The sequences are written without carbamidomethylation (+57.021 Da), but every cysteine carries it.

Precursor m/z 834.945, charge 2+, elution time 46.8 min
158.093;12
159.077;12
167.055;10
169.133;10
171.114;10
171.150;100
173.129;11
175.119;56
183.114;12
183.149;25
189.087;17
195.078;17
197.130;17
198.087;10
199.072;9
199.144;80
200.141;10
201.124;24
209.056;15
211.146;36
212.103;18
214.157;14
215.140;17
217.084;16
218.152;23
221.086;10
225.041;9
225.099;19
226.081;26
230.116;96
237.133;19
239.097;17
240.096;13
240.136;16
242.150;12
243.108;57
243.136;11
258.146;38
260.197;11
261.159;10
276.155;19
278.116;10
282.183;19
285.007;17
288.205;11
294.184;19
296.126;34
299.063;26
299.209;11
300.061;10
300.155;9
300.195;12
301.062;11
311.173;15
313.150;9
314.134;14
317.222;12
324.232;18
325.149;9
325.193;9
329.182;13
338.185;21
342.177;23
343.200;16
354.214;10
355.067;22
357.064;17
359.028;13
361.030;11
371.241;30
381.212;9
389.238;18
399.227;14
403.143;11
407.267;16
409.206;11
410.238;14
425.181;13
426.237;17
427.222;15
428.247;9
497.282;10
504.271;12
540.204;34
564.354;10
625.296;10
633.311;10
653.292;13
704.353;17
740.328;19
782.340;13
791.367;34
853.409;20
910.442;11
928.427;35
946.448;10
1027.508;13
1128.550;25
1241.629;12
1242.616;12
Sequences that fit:
  VVTQITVHSAEDLEK	very high
Mods: none
Formula: C72H121N19O26
Intensity explained: 29%
Backbone bonds with an ion: 12 of 14
Protein: Calpain-6 (CAPN6, Q9Y6Q1)
Location: 516-530
Precursor neutral mass: 1667.875 Da
Peak assignments:
276.155	y2
389.238	y3
504.271	y4
633.311	y5
704.353	y6
791.367	y7
928.427	y8
1027.508	y9
1128.550	y10
1241.629	y11
199.144	b2
300.195	b3
428.247	b4
258.146	y2-H2O
910.442	y8-H2O
282.183	b3-H2O
410.238	b4-H2O
171.150	a2
311.173	VTQ-H2O internal
329.182	VTQ internal
338.185	TVH internal
343.200	TQI internal
403.143	SAED internal

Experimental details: This sample is of Homo sapiens origin. Sample details: material: chorionic villus. The peptides result from digestion with trypsin. The data come from Q Exactive.